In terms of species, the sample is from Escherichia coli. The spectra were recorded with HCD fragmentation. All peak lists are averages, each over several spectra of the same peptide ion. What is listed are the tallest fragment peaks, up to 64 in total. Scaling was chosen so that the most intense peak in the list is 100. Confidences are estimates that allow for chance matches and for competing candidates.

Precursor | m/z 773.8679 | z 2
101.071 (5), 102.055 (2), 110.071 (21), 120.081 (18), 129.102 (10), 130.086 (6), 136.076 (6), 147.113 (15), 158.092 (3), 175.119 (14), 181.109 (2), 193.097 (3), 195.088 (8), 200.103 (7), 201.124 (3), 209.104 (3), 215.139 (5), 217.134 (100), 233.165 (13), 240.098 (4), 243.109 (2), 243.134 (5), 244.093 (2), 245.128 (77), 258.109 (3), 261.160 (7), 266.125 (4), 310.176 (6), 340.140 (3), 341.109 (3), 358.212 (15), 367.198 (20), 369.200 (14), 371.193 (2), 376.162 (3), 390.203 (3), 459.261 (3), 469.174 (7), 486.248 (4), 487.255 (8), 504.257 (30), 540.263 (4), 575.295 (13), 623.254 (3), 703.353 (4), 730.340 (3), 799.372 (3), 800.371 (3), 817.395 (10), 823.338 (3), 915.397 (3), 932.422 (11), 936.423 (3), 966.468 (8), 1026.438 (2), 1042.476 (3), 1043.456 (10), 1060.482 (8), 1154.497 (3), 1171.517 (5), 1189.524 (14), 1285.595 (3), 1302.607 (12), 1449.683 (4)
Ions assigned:
mz,ion
147.113,y1 +K
310.176,y2 +Y
367.198,y3 +G
504.257,y4 +H
575.295,y5 +A
703.353,y6 +Q
817.395,y7 +N
932.422,y8 +D
1060.482,y9 +Q
1189.524,y10 +E
1302.607,y11 +L
1449.683,y12 +F
245.128,b2 +PF
358.212,b3 +L
487.255,b4 +E
730.340,b6 +QD
129.102,y1-H2O
130.086,y1-NH3
486.248,y4-H2O
800.371,y7-NH3
915.397,y8-NH3
1042.476,y9-H2O
1171.517,y10-H2O
217.134,a2
459.261,a4
181.109,internal AH-CO
195.088,internal HG
200.103,internal QA
209.104,internal AH
215.139,internal LE-CO
233.165,internal FL-CO
240.098,internal EQ-H2O
243.109,internal NQ
243.134,internal LE
244.093,internal QD
258.109,internal EQ
261.160,internal FL
266.125,internal AHG
371.193,internal LEQ
390.203,internal FLE
101.071,imm. Q
102.055,imm. E
110.071,imm. H
120.081,imm. F
136.076,imm. Y
Suggested sequence: PFLEQDNQAHGYK
Conf.: very high, 99%
Chemical formula: C69H99N19O22; Calculated mass: 1545.7212 Da; Share of listed intensity explained: 85%; Protein: Lipoprotein 28 (nlpA, P04846); Location: 91-103; Residues whose order the peaks leave open: none